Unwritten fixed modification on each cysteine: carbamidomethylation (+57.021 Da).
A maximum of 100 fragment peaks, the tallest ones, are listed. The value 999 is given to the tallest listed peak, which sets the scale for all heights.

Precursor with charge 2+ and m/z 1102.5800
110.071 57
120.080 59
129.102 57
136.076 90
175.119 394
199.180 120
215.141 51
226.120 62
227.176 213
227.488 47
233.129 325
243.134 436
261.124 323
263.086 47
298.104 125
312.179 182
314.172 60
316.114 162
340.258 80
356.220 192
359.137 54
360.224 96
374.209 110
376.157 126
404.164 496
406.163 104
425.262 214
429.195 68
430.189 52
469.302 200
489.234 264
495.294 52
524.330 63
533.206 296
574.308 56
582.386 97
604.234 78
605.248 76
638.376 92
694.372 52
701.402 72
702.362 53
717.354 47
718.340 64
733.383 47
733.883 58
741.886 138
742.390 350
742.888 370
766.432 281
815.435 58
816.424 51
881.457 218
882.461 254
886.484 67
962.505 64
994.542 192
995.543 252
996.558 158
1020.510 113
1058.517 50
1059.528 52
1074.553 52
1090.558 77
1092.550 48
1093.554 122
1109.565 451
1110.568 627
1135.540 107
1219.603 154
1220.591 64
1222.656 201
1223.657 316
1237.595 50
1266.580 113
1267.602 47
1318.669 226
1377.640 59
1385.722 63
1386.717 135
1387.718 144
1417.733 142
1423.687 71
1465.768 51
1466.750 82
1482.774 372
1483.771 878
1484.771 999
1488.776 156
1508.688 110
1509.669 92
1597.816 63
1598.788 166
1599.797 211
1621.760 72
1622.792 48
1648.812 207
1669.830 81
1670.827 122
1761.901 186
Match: KNTVLCAVVEQFLQAEQAR [99%]
Mass error: +1.6 ppm; Explained intensity: 23%; Backbone bonds with an ion: 12 of 18; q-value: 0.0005; Protein: E3 ubiquitin/ISG15 ligase TRIM25 (TRIM25, A6QLA8); Residues: 65-83; Protein's organism: Bos taurus; Observed mass: 2203.145 Da; Stretches of unproven order: K1-V4, Q14-E16, Q17-A18
Ions assigned:
120.080 → imm. F
175.119 → y1
226.120 → b2-NH3
374.209 → y3
702.362 → y6
742.888 → b13-H2O++
815.435 → y7
881.457 → y15++
886.484 → b8
962.505 → y8
1090.558 → y9
1093.554 → prec-H2O++
1219.603 → y10
1318.669 → y11
1417.733 → y12
1484.771 → b13-H2O
1488.776 → y13
1648.812 → y14
1761.901 → y15

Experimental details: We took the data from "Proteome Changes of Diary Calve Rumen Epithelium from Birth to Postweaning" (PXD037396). Origin (species): Bos taurus. The peptides come from proteins digested with trypsin. The instrument was Q Exactive HF, and the fragmentation method was HCD.